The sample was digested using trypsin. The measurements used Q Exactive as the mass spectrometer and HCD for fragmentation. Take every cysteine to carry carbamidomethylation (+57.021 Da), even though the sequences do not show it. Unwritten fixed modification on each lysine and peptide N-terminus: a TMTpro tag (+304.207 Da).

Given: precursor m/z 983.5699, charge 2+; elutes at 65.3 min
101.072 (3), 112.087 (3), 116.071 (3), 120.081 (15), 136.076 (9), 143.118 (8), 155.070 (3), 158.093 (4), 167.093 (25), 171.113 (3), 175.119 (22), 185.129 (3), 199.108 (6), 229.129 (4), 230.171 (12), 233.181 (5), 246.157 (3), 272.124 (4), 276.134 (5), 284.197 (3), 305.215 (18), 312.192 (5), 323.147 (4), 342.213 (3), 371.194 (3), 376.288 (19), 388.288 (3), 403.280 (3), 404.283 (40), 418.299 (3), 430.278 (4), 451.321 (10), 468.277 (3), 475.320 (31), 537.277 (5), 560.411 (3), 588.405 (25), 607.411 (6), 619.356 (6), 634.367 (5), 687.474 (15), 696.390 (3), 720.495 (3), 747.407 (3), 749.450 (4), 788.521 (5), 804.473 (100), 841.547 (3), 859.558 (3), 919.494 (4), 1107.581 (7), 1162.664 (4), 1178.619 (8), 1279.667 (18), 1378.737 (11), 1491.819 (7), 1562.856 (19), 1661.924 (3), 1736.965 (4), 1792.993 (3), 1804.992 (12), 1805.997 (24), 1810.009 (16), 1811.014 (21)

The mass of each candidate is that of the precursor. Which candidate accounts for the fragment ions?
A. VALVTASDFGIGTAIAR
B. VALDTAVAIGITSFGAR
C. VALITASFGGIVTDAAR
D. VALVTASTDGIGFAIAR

It is D, VALVTASTDGIGFAIAR. Ion types: b and y; matched: 15 for A, 11 for B, 8 for C and 19 for D.

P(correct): 0.99
Identified fragments: Imm-R-NH3 (112.087) | Imm-F (120.081) | int(GI-CO) (143.118) | y1-NH3 (158.093) | int(GI) (171.113) | y1 (175.119) | int(AL) (185.129) | y2-NH3 (229.129) | y2 (246.157) | int(GFA) (276.134) | int(ALV) (284.197) | tag ion (305.215) | y3-NH3 (342.213) | a1 (376.288) | b1 (404.283) | y4 (430.278) | b2 (475.320) | a3 (560.411) | b3 (588.405) | y6 (634.367) | b4 (687.474) | b5 (788.521) | y8 (804.473) | b6-H2O (841.547) | b6 (859.558) | y9 (919.494) | y11 (1107.581) | b9 (1162.664) | y12 (1178.619) | y13 (1279.667) | y14 (1378.737) | y15 (1491.819) | y16 (1562.856)